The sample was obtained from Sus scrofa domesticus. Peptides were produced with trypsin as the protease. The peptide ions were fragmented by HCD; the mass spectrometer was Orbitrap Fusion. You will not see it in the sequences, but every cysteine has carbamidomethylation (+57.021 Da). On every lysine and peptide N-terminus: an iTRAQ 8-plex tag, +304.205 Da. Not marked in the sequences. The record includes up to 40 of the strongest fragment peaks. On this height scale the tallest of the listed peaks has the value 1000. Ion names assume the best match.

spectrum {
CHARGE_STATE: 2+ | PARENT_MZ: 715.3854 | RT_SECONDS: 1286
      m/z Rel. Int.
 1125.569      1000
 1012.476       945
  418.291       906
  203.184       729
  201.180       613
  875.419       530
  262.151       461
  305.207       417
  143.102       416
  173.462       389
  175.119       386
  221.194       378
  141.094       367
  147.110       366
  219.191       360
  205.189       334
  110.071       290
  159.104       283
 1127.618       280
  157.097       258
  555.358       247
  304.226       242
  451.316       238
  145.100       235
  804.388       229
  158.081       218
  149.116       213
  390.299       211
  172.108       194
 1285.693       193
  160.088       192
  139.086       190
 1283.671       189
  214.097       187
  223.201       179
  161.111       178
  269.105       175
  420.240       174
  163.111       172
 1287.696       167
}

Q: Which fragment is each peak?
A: 110.07 = immonium H; 175.12 = y1; 262.15 = y2; 390.30 = a1; 418.29 = b1; 555.36 = b2; 804.39 = y7; 875.42 = y8; 1012.48 = y9

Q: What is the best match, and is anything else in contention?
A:
  LHAVNAEESR | 0.99

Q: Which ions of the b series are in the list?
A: b1 and b2.

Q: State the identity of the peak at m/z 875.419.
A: The peak at m/z 875.419 belongs to y8, i.e. the last 8 residues (AVNAEESR), charge 1+.

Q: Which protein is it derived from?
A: ACB domain-containing protein (A0A8D1CW86), residues 381 to 390; the same sequence is also encoded elsewhere (other genes: 15).